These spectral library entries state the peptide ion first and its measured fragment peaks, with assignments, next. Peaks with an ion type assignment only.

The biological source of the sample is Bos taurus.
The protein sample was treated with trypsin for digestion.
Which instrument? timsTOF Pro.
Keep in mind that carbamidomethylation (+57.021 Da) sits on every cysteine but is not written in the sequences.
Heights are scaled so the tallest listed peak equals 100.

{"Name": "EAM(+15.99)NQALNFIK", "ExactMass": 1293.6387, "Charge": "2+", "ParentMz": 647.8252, "mz": [260.202, 330.111, 407.269, 446.239, 521.310, 547.789, 548.290, 572.207, 634.393, 638.825, 639.316, 643.245, 705.427, 756.333, 833.496], "i": [29, 45, 67, 24, 100, 35, 48, 34, 35, 44, 55, 73, 82, 29, 24], "label": ["y2", "b3-H2O", "y3", "int. ALNF", "y4", "y9²⁺", "y9²⁺ isotope", "b5-H2O", "y5", "precursor-H2O²⁺", "precursor-NH3²⁺", "b6-H2O", "y6", "b7-H2O", "y7"]}
Confidence: very high, 99%